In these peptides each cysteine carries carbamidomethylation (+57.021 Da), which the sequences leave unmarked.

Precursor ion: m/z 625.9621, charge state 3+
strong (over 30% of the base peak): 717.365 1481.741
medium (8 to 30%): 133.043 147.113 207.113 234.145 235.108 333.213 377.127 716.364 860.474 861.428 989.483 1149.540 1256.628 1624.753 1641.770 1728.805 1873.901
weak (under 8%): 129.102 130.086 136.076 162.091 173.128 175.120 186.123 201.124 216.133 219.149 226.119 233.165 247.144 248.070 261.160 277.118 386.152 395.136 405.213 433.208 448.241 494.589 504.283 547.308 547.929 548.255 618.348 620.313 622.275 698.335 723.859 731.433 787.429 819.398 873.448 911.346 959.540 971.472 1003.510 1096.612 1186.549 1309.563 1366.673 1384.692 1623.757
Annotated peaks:
m/z 129.102: y(1)-H2O+
m/z 130.086: y(1)-NH3+
m/z 133.043: immonium C(cam)
m/z 147.113: y(1)+
m/z 207.113: a(2)+
m/z 216.133: y(2)-H2O+
m/z 226.119: int. PQ
m/z 234.145: y(2)+
m/z 235.108: b(2)+
m/z 248.070: int. SC
m/z 333.213: y(3)+
m/z 377.127: b(3)-H2O+
m/z 386.152: int. CPQ
m/z 395.136: b(3)+
m/z 448.241: y(4)+
m/z 494.589: y(13)+++
m/z 547.308: y(5)+
m/z 547.929: y(14)+++
m/z 618.348: y(6)+
m/z 622.275: int. PQCHV
m/z 731.433: y(7)+
m/z 860.474: y(8)+
m/z 959.540: y(9)+
m/z 1256.628: y(11)+
m/z 1366.673: y(12)-H2O+
m/z 1384.692: y(12)+
m/z 1481.741: y(13)+
m/z 1623.757: y(14)-H2O+
m/z 1641.770: y(14)+
m/z 1728.805: y(15)+
Possible sequences: {"FSCPQCHVELAVDVSK": "99%"}
Molecular formula: C80H126N22O26S2 | Matched intensity: 60% | Backbone bonds with an ion: 14 of 15 | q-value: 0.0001 | Neutral mass: 1874.864 Da

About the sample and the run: Sample source (organism): Arabidopsis thaliana. Experimental condition: strain: Col-0; material: root; treatment: biotin 150 µM, 1 h; extract: streptavidin pull-down of biotinylated proteins. The peptides come from proteins digested with trypsin. Tandem mass spectra were obtained on Q Exactive HF. Peaks come from MaxQuant's processed lists, in which most multiply charged fragments are given as 1+.